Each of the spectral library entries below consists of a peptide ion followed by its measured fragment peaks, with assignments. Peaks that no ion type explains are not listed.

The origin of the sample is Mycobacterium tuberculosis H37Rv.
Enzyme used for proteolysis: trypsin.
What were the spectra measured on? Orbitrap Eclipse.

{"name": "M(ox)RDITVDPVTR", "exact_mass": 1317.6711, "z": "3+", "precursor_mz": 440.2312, "mzs": [158.092,175.119,228.135,236.648,259.142,276.166,308.148,317.155,355.173,375.237,419.175,455.265,468.260,472.289,504.265,532.259,564.281,569.309,587.319,615.291,633.305,783.397], "intensities": [9,38,6,22,11,13,6,7,7,19,10,6,7,100,8,23,21,8,17,28,27,7], "annotation": ["y1-NH3+","y1+","y4-NH3++","y4++","y2-NH3+","y2+","b5-H2O++","b5++","b3-CH4SO+","y3+","b3+","y4-NH3+","b4-CH4SO+","y4+","a4+","b4+","b10-NH3++","y5-H2O+","y5+","b5-H2O+","b5+","b7-CH4SO+"]}
ID confidence: high

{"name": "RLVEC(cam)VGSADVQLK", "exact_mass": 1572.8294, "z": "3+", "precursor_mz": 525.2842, "mzs": [127.086,129.102,130.086,133.042,147.113,260.197,274.102,329.670,343.161,369.261,371.230,388.253,400.220,470.311,487.323,498.304,602.351,630.340,658.335,673.388,729.405,757.402,760.419,799.433,814.421,817.442], "intensities": [26,32,6,15,4,10,6,5,7,29,9,9,8,11,29,79,28,21,100,27,18,19,25,23,13,73], "annotation": ["b2-NH3++","y1-H2O+","y1-NH3+","immonium C(cam)","y1+","y2+","internal SAD","b5++","internal DVQ","b3+","y3-NH3+","y3+","y8-H2O++","a4+","y4+","b4+","y5+","a5+","b5+","y6+","a6+","b6+","y7+","y8-H2O+","b7+","y8+"]}
ID confidence: high

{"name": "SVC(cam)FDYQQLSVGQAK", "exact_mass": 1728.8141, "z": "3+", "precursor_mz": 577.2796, "mzs": [120.081,129.102,130.086,136.076,147.113,159.113,187.108,201.124,347.139,403.231,502.300,589.332,609.232,702.416,813.449,830.472], "intensities": [21,100,13,35,18,28,12,21,11,24,16,99,17,59,14,41], "annotation": ["immonium F","y1-H2O+","y1-NH3+","immonium Y","y1+","a2+","b2+","y2-NH3+","b3+","y4+","y5+","y6+","b5+","y7+","y8-NH3+","y8+"]}
ID confidence: high

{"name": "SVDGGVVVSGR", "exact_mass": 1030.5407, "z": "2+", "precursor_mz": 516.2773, "mzs": [158.092,159.113,169.097,173.056,175.119,187.108,199.143,214.118,215.101,230.077,232.140,284.125,313.188,319.173,329.146,398.169,401.215,416.177,418.242,497.236,500.286,616.377,673.400,730.420,827.438,845.446], "intensities": [2,88,1,2,6,19,1,1,1,6,2,3,2,8,8,6,2,2,17,3,1,9,10,40,6,100], "annotation": ["y1-NH3+","a2+","b2-H2O+","internal DG","y1+","b2+","internal VV","internal GGV","internal VD","internal DGG","y2+","b3-H2O+","internal GGVV","y3+","internal VDGG","b5-H2O+","y4-NH3+","b5+","y4+","b6-H2O+","y5-NH3+","y6+","y7+","y8+","y9-H2O+","y9+"]}
ID confidence: high